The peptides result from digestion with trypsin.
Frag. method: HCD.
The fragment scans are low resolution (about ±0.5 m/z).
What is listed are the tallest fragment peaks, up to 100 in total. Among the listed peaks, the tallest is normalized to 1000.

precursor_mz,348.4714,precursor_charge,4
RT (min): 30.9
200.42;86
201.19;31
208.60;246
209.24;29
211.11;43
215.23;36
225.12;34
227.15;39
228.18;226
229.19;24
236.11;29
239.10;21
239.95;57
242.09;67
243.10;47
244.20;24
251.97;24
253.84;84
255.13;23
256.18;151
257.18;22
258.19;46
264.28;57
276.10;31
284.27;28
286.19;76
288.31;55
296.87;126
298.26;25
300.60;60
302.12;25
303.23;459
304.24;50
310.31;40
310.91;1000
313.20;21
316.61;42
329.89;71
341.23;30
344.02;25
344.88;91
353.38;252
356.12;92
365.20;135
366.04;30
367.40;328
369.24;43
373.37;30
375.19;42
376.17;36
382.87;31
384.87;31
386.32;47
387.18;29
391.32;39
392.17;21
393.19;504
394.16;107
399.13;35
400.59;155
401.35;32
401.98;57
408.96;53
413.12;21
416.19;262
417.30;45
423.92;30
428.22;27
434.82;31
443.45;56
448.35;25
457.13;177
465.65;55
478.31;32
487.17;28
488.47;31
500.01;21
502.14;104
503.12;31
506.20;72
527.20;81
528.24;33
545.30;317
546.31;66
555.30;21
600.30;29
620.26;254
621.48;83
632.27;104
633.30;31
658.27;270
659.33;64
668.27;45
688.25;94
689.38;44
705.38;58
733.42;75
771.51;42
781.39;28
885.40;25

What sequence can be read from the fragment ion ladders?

Precursor record: m/z 348.4714 | charge 4+ | neutral mass 1389.856 Da.

y ions, from the C-terminus, starting at water plus a proton (19.018):
y2 303.23: +284.21 = perhaps F + H, or H + M(+15.99), or K/Q + R (order unknown)
y3 416.19: +112.96 = L/I
y4 545.30: +129.11 = E
y5 658.27: +112.97 = L/I
y6 771.51: +113.24 = L/I
Subtract the last y ion from the whole peptide (MH+): 619.35 = a stretch that the mass alone does not identify

In the b series, reading runs from the N-terminus and begins at a proton (1.007):
b2 256.18: +255.17 = perhaps R + V (order unknown)
b3 393.19: +137.01 = H
b4 506.20: +113.01 = L/I
b5 620.26: +114.06 = N
b6 733.42: +113.16 = L/I

Reading, N- to C-terminus: <255.17>HLNLLEL<284.21> (unresolved stretches are given as masses). L is written for L/I.

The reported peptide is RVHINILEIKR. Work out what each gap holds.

- RV: calculated 255.170, observed 255.17
- KR: calculated 284.196, observed 284.21
Its calculated mass is 1389.857 Da, and the precursor gives 1389.856.

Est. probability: 0.99
Fragment assignments: 303.23 = y2 | 416.19 = y3 | 208.60 = y3 2+ | 545.30 = y4 | 658.27 = y5 | 771.51 = y6 | 256.18 = b2 | 393.19 = b3 | 506.20 = b4 | 253.84 = b4 2+ | 620.26 = b5 | 310.91 = b5 2+ | 733.42 = b6 | 367.40 = b6 2+ | 527.20 = y4-H2O | 228.18 = a2 | 365.20 = a3 | 394.16 = b3 M+1 | 417.30 = y3 M+1 | 546.31 = y4 M+1 | 659.33 = y5 M+1